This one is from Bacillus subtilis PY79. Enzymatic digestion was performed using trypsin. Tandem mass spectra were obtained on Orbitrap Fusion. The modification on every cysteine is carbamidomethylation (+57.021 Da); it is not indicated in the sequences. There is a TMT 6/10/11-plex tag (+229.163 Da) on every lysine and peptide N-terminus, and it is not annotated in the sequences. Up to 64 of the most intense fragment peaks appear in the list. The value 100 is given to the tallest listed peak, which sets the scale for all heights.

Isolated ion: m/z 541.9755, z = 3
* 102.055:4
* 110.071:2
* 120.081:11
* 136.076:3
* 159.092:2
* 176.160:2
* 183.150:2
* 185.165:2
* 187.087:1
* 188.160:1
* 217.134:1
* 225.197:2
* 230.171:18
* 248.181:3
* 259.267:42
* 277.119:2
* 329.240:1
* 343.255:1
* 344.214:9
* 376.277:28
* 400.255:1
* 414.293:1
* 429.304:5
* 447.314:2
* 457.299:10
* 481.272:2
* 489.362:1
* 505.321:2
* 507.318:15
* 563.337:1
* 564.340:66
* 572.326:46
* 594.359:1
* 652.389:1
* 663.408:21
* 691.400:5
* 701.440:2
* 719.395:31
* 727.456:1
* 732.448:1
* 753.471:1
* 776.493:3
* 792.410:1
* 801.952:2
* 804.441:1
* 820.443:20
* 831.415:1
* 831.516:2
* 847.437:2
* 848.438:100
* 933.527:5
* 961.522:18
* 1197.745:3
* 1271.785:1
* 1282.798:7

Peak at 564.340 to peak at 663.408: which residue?
The distance between the peaks is 99.068, which fits the residue mass of valine (V), 99.068.

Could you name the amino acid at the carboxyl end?
K (lysine).

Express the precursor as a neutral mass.
(m/z − 1.00728) × 3 = 1622.905 Da.

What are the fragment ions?
376.277 -> y1; 507.318 -> y2; 564.340 -> y3; 663.408 -> y4; 776.493 -> y5; 344.214 -> b1; 457.299 -> b2; 572.326 -> b3; 719.395 -> b4; 848.438 -> b5; 961.522 -> b6; 831.415 -> b5-17; 429.304 -> a2; 691.400 -> a4; 820.443 -> a5; 933.527 -> a6; 277.119 -> int FE; 102.055 -> imm(E); 120.081 -> imm(F); 230.171 -> whole tag

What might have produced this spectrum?
NIDFEIVGMK, almost certain, 99%

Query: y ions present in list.
y1, y2, y3, y4 and y5.